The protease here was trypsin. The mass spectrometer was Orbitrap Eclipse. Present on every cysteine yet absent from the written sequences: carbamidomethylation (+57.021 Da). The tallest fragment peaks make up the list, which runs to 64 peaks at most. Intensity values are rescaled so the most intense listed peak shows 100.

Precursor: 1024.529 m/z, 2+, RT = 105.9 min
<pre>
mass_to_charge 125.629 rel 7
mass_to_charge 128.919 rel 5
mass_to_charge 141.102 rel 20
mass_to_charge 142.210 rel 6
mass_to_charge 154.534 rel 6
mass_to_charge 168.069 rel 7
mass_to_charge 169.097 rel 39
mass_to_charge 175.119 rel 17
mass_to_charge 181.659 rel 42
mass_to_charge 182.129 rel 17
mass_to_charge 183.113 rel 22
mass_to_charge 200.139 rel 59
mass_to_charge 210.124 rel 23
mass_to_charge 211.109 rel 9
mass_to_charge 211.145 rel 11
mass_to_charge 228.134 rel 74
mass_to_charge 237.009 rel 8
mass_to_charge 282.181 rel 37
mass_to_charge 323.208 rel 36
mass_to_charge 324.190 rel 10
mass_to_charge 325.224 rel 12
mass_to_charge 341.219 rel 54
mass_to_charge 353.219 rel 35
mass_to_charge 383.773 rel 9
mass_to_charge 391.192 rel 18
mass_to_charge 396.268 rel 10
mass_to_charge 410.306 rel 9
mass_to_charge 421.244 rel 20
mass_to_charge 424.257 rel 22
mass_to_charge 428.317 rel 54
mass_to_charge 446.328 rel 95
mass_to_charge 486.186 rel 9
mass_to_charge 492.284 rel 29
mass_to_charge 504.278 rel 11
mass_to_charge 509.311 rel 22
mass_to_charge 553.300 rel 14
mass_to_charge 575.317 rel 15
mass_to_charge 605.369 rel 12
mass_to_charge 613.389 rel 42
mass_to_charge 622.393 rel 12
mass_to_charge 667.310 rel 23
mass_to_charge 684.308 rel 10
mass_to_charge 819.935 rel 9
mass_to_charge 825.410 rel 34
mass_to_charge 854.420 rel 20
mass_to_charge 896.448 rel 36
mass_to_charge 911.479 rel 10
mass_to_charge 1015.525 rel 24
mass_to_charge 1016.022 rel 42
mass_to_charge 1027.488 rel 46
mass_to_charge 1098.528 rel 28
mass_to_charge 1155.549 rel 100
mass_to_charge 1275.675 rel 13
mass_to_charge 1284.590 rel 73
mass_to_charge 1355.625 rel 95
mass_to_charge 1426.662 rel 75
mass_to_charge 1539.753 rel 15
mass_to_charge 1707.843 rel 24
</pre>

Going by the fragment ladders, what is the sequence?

The precursor appears at m/z 1024.529 with charge 2+; its neutral mass is 2047.043 Da.

We read the y series from the C-terminus, starting from water plus a proton (19.018):
y1 175.119: +156.101 = R
y3 391.192: +216.073 = a mass that would fit D + T, or E + S
y4 504.278: +113.086 = L/I
y5 575.317: +71.039 = A
y7 825.410: +250.093 = a mass that would fit S + Y
y8 896.448: +71.038 = A
y9 1027.488: +131.040 = M
y10 1098.528: +71.040 = A
y11 1155.549: +57.021 = G
y12 1284.590: +129.041 = E
y13 1355.625: +71.035 = A
y14 1426.662: +71.037 = A
y15 1539.753: +113.091 = L/I
y17 1707.843: +168.090 = a mass that would fit A + P
Step from the last y ion to MH+: 340.21 = a gap that this step does not resolve

b-ion ladder, read starting at the N-terminus, from a single proton (1.007):
b2 228.134: +227.127 = a mass that would fit A + R, or L/I + N, or Q + V
b3 341.219: +113.085 = L/I
b5 509.311: +168.092 = a mass that would fit A + P
b6 622.393: +113.082 = L/I

From these steps alone: (227.127 Da)L(168.092 Da)LAAEGAMA(250.093 Da)AL(216.073 Da)R. Leu and Ile weigh the same, so both are written L.

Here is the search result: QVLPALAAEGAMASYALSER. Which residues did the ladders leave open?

227.127: QV, 227.127 by calculation
168.092: PA, 168.090 by calculation
250.093: SY, 250.095 by calculation
216.073: SE, 216.075 by calculation
The peptide's calculated mass is 2047.041 Da.

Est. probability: 0.99
Peaks accounted for: 175.119 = y1, 391.192 = y3, 504.278 = y4, 575.317 = y5, 825.410 = y7, 896.448 = y8, 1027.488 = y9, 1098.528 = y10, 1155.549 = y11, 1284.590 = y12, 1355.625 = y13, 1426.662 = y14, 1539.753 = y15, 1707.843 = y17, 854.420 = y17 2+, 228.134 = b2, 341.219 = b3, 509.311 = b5, 622.393 = b6, 210.124 = b2-H2O, 211.109 = b2-NH3, 323.208 = b3-H2O, 324.190 = b3-NH3, 421.244 = b4-NH3, 492.284 = b5-NH3, 605.369 = b6-NH3, 200.139 = a2, 1015.525 = parent-H2O 2+, 1016.022 = parent-NH3 2+, 141.102 = int. PA-CO, 169.097 = int. PA, 211.145 = int. LP, 282.181 = int. LPA, 353.219 = int. PALA, 424.257 = int. PALAA, 553.300 = int. PALAAE